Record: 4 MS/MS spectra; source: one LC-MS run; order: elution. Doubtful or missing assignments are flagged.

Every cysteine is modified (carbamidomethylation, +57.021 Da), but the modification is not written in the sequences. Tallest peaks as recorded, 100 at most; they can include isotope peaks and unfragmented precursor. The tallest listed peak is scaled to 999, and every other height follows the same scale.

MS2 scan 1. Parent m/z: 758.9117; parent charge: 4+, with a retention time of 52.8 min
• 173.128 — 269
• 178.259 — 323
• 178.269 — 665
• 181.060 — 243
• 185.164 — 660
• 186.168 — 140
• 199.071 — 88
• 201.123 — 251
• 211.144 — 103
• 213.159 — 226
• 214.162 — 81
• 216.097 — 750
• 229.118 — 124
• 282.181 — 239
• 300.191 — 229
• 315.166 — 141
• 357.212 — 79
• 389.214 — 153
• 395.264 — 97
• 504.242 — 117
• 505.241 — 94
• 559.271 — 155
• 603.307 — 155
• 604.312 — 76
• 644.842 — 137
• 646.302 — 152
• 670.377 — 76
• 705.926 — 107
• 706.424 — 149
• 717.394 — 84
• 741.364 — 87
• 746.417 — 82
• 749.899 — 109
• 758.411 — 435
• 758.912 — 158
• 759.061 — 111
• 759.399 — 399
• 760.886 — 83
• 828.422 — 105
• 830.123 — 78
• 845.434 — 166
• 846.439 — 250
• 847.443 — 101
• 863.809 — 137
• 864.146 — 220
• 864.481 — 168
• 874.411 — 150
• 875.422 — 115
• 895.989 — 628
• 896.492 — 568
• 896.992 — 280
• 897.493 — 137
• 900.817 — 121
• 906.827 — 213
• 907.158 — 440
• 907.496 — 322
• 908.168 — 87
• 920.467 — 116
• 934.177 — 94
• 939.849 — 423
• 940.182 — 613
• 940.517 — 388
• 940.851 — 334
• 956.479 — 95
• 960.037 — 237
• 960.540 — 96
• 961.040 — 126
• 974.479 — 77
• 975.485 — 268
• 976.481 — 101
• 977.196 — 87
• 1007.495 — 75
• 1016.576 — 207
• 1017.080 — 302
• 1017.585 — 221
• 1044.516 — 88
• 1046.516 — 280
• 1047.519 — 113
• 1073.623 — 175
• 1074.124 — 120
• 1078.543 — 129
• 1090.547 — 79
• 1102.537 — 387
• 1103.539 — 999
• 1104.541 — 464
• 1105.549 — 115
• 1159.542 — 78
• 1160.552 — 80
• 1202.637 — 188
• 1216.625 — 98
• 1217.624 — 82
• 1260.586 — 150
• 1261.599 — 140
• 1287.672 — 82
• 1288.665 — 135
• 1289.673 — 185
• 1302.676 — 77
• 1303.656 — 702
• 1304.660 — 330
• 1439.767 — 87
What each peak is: 199.071 = b2-NH3+, 216.097 = b2+, 315.166 = b3+, 746.417 = y6+, 758.912 = p++++, 830.123 = y22+++, 863.809 = y23+++, 864.146 = y23+++ isotope, 864.481 = y23+++ 2nd isotope, 895.989 = y16++, 896.492 = y16++ isotope, 896.992 = y16++ 2nd isotope, 897.493 = y16++ 3rd isotope, 906.827 = y24+++, 907.158 = y24+++ isotope, 907.496 = y24+++ 2nd isotope, 939.849 = y25+++, 940.182 = y25+++ isotope, 940.517 = y25+++ 2nd isotope, 940.851 = y25+++ 3rd isotope, 960.037 = y17++, 960.540 = y17++ isotope, 961.040 = y17++ 2nd isotope, 1016.576 = y18++, 1017.080 = y18++ isotope, 1017.585 = y18++ 2nd isotope, 1202.637 = y10+
Interpretation: SQVETDDLILKPGVVHVIDIDRGEEKK
Probability correct: 0.90
Chemical formula: C132H222N36O45
Apparently also in the isolation window: LVSIGAEEIVDGNAK [z=2] - 213.159 = b2+, 300.191 = b3+, 389.214 = y4+, 504.242 = y5+, 603.307 = y6+, 670.377 = b7+, 845.434 = y8+, 974.479 = y9+, 1102.537 = y11+

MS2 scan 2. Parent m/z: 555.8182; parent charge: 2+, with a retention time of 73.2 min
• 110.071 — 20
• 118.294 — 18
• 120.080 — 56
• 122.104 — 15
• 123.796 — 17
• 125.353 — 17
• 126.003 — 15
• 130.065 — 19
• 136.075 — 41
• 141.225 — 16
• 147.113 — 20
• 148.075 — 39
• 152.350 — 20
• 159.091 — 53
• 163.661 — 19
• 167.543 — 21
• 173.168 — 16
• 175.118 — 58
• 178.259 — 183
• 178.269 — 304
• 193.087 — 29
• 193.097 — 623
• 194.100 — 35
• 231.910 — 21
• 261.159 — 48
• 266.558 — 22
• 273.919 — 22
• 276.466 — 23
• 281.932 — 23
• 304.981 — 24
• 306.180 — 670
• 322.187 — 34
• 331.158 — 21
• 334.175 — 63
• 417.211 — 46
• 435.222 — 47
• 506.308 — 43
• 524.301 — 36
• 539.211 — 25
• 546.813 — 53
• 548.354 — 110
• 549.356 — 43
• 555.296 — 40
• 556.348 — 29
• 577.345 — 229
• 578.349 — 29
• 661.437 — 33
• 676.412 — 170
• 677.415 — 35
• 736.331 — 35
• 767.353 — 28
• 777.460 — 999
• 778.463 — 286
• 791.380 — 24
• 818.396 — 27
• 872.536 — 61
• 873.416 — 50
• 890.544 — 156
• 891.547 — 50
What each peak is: 120.080 = immonium F, 175.118 = y1+, 306.180 = a3+, 322.187 = y2+, 334.175 = b3+, 546.813 = p-H2O++, 777.460 = y7+, 778.463 = y7+ isotope
Interpretation: VFSAVLTAFR
Probability correct: 0.60
Not ruled out: something unlisted (0.40)

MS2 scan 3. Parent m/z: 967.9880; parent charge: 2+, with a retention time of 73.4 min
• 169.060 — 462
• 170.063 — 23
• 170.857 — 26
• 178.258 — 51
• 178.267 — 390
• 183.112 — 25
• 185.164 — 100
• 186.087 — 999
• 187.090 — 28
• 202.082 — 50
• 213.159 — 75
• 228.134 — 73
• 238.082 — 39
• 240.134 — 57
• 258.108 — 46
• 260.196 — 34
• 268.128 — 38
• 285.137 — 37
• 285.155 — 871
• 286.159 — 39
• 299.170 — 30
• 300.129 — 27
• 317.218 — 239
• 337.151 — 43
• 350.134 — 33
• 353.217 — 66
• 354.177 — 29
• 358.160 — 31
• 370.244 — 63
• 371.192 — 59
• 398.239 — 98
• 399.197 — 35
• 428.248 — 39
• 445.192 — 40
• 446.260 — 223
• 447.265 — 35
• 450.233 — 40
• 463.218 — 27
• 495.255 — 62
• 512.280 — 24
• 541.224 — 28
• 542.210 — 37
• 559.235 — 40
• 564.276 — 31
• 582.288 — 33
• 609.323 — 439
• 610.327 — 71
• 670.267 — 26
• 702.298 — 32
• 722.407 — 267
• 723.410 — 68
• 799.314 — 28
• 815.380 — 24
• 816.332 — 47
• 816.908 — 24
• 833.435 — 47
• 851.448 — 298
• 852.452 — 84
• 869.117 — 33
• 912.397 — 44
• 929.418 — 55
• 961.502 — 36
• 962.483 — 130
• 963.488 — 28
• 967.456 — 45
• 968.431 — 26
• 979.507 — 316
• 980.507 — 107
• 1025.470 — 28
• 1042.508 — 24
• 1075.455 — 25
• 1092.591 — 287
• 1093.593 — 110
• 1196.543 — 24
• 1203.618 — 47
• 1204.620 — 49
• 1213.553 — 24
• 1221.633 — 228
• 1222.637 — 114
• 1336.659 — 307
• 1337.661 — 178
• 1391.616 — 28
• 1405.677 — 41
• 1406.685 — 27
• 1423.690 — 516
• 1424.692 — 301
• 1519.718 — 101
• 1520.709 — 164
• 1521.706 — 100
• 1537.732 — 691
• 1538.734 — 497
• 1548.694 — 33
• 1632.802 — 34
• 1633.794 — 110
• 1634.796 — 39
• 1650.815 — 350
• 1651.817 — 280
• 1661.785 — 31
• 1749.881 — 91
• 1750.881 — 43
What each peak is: 169.060 = b2-NH3+, 170.063 = b2-NH3+ isotope, 185.164 = int VL-CO, 186.087 = b2+, 187.090 = b2+ isotope, 202.082 = int NS, 213.159 = int VL, 228.134 = int QV, 258.108 = int QE, 260.196 = y2+, 268.128 = b3-NH3+, 285.155 = b3+, 286.159 = b3+ isotope, 317.218 = y3+, 350.134 = int YEG, 358.160 = int DEL, 370.244 = a4+, 371.192 = int ELQ, 398.239 = b4+, 428.248 = y4-H2O+, 445.192 = int SDEL, 446.260 = y4+, 447.265 = y4+ isotope, 463.218 = int LYEG, 495.255 = b5-NH3+, 512.280 = b5+, 582.288 = b6-NH3+, 609.323 = y5+, 610.327 = y5+ isotope, 722.407 = y6+, 723.410 = y6+ isotope, 816.908 = y14-H2O++, 833.435 = y7-H2O+, 851.448 = y7+, 852.452 = y7+ isotope, 961.502 = y8-H2O+, 962.483 = y8-NH3+, 963.488 = y8-NH3+ isotope, 979.507 = y8+, 980.507 = y8+ isotope, 1092.591 = y9+, 1093.593 = y9+ isotope, 1196.543 = b11-NH3+, 1203.618 = y10-H2O+, 1204.620 = y10-H2O+ isotope, 1221.633 = y10+, 1222.637 = y10+ isotope, 1336.659 = y11+, 1337.661 = y11+ isotope, 1405.677 = y12-H2O+, 1406.685 = y12-H2O+ isotope, 1423.690 = y12+, 1424.692 = y12+ isotope, 1519.718 = y13-H2O+, 1520.709 = y13-NH3+, 1521.706 = y13-NH3+ isotope, 1537.732 = y13+, 1538.734 = y13+ isotope, 1632.802 = y14-H2O+, 1633.794 = y14-NH3+, 1634.796 = y14-NH3+ isotope, 1650.815 = y14+, 1651.817 = y14+ isotope, 1749.881 = y15+, 1750.881 = y15+ isotope
Interpretation: GQVLNSDELQELYEGLK
Probability correct: 0.99
Chemical formula: C84H135N21O31

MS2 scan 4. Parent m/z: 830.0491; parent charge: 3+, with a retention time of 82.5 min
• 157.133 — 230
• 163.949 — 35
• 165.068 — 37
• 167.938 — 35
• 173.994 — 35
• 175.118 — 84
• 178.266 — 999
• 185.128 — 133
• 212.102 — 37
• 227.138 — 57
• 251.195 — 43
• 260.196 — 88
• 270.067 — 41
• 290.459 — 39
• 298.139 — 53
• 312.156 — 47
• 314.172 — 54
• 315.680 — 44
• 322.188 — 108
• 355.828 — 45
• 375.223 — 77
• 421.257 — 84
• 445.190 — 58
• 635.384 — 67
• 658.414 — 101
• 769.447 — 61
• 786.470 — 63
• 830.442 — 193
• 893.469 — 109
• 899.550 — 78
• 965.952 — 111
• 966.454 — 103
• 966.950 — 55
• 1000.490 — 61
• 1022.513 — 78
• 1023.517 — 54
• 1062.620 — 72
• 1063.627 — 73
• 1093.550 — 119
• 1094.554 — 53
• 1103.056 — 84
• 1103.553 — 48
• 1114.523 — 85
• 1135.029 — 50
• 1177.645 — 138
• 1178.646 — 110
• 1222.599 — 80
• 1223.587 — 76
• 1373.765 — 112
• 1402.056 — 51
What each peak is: 175.118 = y1+, 212.102 = int GGP, 227.138 = b2+, 298.139 = int EPA, 314.172 = b3+, 322.188 = y2+, 421.257 = y3+, 445.190 = int LSDE, 635.384 = y5+, 893.469 = y7+, 965.952 = y18++, 966.454 = y18++ isotope, 966.950 = y18++ 2nd isotope, 1022.513 = y8+, 1023.517 = y8+ isotope, 1093.550 = y9+, 1094.554 = y9+ isotope, 1222.599 = y10+
Interpretation: (ac)-ALSDEPAAGGPEEEAEEETLVFR
Probability correct: 0.99
Chemical formula: C106H162N26O43
Apparently also in the isolation window: ALVSEEGEGKNPVDYIQGLLDLK [z=3] - 185.128 = b2+, 260.196 = y2+, 375.223 = y3+, 658.414 = y6+, 786.470 = y7+, 899.550 = y8+, 1000.490 = b10+, 1062.620 = y9+, 1177.645 = y10+, 1373.765 = y12+

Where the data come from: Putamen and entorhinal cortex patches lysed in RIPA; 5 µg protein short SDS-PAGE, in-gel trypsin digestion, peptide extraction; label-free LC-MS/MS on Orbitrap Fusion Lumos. Conditions of this sample: organism: Papio (baboon). Digested with trypsin. Data were collected with HCD fragmentation on Orbitrap Fusion Lumos.